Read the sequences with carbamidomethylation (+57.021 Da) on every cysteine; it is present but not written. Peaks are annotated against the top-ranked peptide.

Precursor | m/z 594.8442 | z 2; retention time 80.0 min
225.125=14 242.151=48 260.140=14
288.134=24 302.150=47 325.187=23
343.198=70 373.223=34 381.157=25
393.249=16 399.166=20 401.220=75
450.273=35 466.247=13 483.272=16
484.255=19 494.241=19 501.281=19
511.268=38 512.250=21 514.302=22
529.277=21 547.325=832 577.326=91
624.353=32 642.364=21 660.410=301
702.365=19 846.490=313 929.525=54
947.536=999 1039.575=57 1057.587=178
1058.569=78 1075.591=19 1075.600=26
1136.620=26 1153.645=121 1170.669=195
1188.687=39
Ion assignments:
225.125: b2-NH3
242.151: b2
260.140: internal TW-CO
288.134: internal TW
302.150: internal PGF
325.187: b3-H2O
343.198: b3
393.249: y3
401.220: internal TWL
450.273: y4
501.281: a4
511.268: b4-H2O
512.250: b4-NH3
529.277: b4
547.325: y5
624.353: b5-H2O
642.364: b5
660.410: y6
846.490: y7
929.525: y8-H2O
947.536: y8
1057.587: y9-H2O
1058.569: y9-NH3
1075.591: y9
1188.687: prec
Proposed peptide: LQTWLPGFVK (very high)
Modifications: none | Molecular formula: C59H89N13O13 | Error: +3.0 ppm | Bonds covered: 7 of 9 | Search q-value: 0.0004 | Source protein: Capsid and scaffold protein (A0A6M4B771) | Residues: 83-92 | Peptide ends: one end was not made by the enzyme

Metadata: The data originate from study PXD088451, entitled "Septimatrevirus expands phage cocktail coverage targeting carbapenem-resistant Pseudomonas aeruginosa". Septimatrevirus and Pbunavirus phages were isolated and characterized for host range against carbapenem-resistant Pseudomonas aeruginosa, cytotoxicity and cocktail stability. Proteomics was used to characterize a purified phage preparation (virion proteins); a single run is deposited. The proteins underwent trypsin digestion. Analysis was carried out on timsTOF HT.